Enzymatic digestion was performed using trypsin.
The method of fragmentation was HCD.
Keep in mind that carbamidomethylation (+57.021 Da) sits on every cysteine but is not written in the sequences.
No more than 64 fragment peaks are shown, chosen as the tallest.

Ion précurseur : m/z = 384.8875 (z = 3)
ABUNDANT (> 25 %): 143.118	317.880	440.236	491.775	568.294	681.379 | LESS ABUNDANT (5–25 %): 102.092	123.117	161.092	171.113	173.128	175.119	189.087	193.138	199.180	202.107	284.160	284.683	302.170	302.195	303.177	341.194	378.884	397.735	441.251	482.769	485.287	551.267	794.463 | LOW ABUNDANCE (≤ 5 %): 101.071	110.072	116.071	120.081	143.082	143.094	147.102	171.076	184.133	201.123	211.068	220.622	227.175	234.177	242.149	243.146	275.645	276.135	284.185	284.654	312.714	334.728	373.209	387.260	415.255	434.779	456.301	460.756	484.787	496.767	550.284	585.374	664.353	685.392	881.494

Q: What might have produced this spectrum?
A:
#1 GITSLIQHQR, very strong

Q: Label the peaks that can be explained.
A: 175.119 y1, 303.177 y2, 440.236 y3, 220.622 y3²⁺, 568.294 y4, 284.654 y4²⁺, 681.379 y5, 341.194 y5²⁺, 794.463 y6, 397.735 y6²⁺, 881.494 y7, 441.251 y7²⁺, 491.775 y8²⁺, 171.113 b2, 550.284 y4-H2O, 551.267 y4-NH3, 276.135 y4-NH3²⁺, 664.353 y5-NH3, 482.769 y8-H2O²⁺, 143.118 a2, 378.884 precursor-H2O³⁺, 161.092 int. TS-CO, 171.076 int. TS-H2O, 173.128 int. SL-CO, 189.087 int. TS, 199.180 int. LI-CO, 201.123 int. SL, 227.175 int. LI, 242.149 int. IQ, 284.160 int. ITS-H2O, 302.170 int. ITS, 415.255 int. ITSL, 101.071 imm Q, 110.072 imm H